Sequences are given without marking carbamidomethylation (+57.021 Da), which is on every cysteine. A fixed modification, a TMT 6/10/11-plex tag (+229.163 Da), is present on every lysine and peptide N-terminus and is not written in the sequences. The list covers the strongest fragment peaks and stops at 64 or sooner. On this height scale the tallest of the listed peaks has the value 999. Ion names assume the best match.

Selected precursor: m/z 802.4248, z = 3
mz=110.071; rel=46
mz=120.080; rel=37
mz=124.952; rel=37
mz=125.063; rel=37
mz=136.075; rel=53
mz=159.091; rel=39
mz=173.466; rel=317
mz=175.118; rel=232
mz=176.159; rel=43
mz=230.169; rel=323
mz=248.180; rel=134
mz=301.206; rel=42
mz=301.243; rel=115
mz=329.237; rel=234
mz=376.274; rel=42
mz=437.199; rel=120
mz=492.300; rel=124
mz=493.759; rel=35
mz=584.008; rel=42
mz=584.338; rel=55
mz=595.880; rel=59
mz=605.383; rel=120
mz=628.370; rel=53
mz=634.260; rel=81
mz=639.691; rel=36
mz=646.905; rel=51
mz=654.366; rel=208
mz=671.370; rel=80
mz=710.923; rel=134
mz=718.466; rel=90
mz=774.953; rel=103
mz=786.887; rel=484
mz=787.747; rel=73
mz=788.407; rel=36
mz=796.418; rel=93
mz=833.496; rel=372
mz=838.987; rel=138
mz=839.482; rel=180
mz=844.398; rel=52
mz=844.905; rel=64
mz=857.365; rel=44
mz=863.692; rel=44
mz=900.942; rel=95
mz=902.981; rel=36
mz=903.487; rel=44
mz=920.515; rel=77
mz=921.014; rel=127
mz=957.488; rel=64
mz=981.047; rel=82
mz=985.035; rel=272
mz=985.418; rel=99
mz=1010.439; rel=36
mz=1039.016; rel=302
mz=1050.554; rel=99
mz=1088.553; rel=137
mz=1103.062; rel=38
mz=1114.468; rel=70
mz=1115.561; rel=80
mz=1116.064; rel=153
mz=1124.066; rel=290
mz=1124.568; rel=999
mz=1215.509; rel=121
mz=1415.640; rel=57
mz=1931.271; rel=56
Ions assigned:
ion	m/z
imm. Y	136.08
y1+	175.12
whole tag	230.17
a1+	301.24
b1+	329.24
y3+	437.20
b2+	492.30
b6++	595.88
b3+	605.38
b8++	710.92
b4+	718.47
b9++	774.95
y10++	786.89
prec-H2O+++	796.42
b5+	833.50
b10++	838.99
b10++ isotope	839.48
y11++	844.40
y11++ isotope	844.91
y6+	857.37
y12++	900.94
b11++	920.52
b11++ isotope	921.01
y13++	957.49
b12++	985.04
y7+	985.42
y14++	1039.02
b13++	1050.55
y8+	1114.47
b14++	1116.06
y9+	1215.51
Candidates:
* VYLLDKTEQQYEMMR - 99%
Mods: only the fixed ones | Formula: C101[13C]8H175N23[15N]2O31S2 | Monoisotopic mass: 2404.2536 Da | Precursor error: -0.4 ppm | Intensity explained: 57% | Bonds covered: 14 of 14 | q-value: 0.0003 | From protein: Glucanase (CTHT_0045780, G0S9G3) | Species: Chaetomium thermophilum | Neutral mass: 2404.253 Da

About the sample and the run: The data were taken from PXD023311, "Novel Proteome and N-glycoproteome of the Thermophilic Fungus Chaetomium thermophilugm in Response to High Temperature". This one is from Thermochaetoides thermophila. The sample: strain: CGMCC 3.17990; material: mycelium; medium: CCM medium; time: 3 days growth; temperature: 30, 50 and 55 °C mixed in one TMT set; fraction: 8. Digestion of the proteins employed trypsin. The instrument in this experiment was Q Exactive Plus; ions were fragmented by HCD.